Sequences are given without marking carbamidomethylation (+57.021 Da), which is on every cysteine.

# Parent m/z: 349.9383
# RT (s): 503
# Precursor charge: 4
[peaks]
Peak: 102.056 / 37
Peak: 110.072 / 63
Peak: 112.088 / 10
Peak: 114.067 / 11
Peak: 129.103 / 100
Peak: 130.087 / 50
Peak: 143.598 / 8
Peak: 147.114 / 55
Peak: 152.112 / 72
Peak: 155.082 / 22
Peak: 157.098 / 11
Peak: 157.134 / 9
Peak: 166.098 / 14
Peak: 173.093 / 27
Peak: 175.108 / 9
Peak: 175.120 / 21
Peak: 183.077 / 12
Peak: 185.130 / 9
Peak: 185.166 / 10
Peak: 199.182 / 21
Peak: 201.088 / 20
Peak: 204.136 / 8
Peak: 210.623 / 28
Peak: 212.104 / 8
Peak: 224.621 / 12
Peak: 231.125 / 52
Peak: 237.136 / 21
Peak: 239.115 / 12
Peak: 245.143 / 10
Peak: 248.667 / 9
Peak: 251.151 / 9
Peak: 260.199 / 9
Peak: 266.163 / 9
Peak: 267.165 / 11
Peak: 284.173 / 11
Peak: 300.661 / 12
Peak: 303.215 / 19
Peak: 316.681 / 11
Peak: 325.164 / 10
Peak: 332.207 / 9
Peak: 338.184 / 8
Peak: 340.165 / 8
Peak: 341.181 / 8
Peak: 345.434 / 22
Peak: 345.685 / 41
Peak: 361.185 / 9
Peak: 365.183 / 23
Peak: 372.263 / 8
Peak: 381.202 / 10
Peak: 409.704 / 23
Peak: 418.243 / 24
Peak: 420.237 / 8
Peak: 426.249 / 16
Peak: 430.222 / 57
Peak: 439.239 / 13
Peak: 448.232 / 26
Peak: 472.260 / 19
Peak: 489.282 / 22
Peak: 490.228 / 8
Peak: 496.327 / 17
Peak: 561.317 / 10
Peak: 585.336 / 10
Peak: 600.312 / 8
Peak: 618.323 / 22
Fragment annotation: 147.114 -> y1, 303.215 -> y2, 152.112 -> y2(2+), 418.243 -> y3, 489.282 -> y4, 245.143 -> y4(2+), 618.323 -> y5, 409.704 -> y7(2+), 201.088 -> b2, 129.103 -> y1-H2O, 130.087 -> y1-NH3, 143.598 -> y2-NH3(2+), 472.260 -> y4-NH3, 600.312 -> y5-H2O, 300.661 -> y5-H2O(2+), 365.183 -> y6-H2O(2+), 183.077 -> b2-H2O, 448.232 -> b4-H2O, 224.621 -> b4-H2O(2+), 561.317 -> b5-H2O, 316.681 -> b6-H2O(2+), 381.202 -> b7-H2O(2+), 102.056 -> a1, 173.093 -> a2, 345.434 -> prec-H2O(4+), 345.685 -> prec-NH3(4+), 157.134 -> IA-CO internal, 185.130 -> IA internal, 251.151 -> HI internal, 266.163 -> KH internal, 110.072 -> Imm-H, 112.088 -> Imm-R-NH3
Candidates, best first:
  EAKHIAEEADRK (secure)
Elemental formula: C58H97N19O21
Calculated monoisotopic mass: 1395.7106 Da
Neutral mass: 1395.724 Da
Stretches of unproven order: E1-A2, K3-I5, A6-E7

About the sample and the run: Organism: Homo sapiens. Sample conditions: method: Q Exactive, LC-MS/MS. Protease for the digest: trypsin. The experiment used HCD for fragmentation.